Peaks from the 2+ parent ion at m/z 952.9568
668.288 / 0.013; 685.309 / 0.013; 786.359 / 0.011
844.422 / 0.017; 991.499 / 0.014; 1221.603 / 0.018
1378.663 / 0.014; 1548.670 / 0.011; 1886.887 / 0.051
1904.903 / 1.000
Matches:
* SPVENSATQFC(+57.02)NAAAPLK (confidence 90%)
Modified residues: carbamidomethylation on C11; Formula: C81H129N23O28S; Monoisotopic mass: 1903.9098 Da; Error: -5.6 ppm; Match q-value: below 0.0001; Protein: GPI anchored serine-threonine rich protein (PDIGIT_LOCUS11840, A0A9W4XXY7); Protein positions: 141-158; Residues the ladder does not order: S1-N5, S6-A7, C11-A15, P16-K18
Annotated peaks:
m/z 1904.90: p
m/z 844.42: y(8)
m/z 991.50: y(9)
m/z 1378.66: y(13)
m/z 685.31: b(7)
m/z 668.29: b(7)-NH3
m/z 786.36: b(8)
m/z 1548.67: b(15)

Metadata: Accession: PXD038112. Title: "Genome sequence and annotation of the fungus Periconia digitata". Material from Periconia digitata was analysed. The sample: strain: Y3 (CNCM I-4278); material: mycelium. The peptides result from digestion with trypsin. Instrument | timsTOF Pro.